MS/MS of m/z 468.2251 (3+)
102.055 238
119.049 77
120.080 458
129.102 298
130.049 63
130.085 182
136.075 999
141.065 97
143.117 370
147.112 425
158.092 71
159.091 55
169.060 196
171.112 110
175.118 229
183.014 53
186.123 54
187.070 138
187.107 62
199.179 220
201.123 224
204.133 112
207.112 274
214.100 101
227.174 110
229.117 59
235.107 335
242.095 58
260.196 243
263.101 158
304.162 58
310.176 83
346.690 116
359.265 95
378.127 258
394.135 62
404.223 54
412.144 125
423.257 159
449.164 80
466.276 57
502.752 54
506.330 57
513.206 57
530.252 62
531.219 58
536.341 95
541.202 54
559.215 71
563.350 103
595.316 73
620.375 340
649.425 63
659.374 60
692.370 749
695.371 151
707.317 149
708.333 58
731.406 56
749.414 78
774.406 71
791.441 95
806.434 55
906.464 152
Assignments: y1 = 175.118, y3 = 466.276, y4 = 595.316, y5 = 692.370, y5 2+ = 346.690, y6 = 791.441, y7 = 906.464, b2 = 235.107, y1-NH3 = 158.092, y6-NH3 = 774.406, a2 = 207.112, DFD internal = 378.127, ADFD internal = 449.164, imm. E = 102.055, imm. F = 120.080, imm. Y = 136.075
Call: YADFDVPEKYR
Match probability: 99%
Other contenders: none
Molecular formula: C65H91N15O20; Theoretical neutral mass: 1401.6565 Da; Matched intensity: 43%; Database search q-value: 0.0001; From protein: Na(+)-translocating NADH-quinone reductase subunit F (nqrF, Q9X4Q8); Location: 179-189; Protein's organism: Vibrio cholerae; Measured neutral mass: 1401.653 Da; Residues whose order the peaks leave open: Y1-A2, D3-F4, K9-Y10

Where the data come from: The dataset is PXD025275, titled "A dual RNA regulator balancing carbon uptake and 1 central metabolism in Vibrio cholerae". This one is from Vibrio cholerae O1 biovar El Tor str. N16961. Recorded for this sample: material: cell lysate immunoprecipitate; genotype: wild type with SPA-tagged vcdP over-expression plasmid; treatment: anti-FLAG pull-down; medium: LB; time: mid-log phase. Protease for the digest: trypsin. The instrument was Q Exactive Plus, and the fragmentation method was HCD.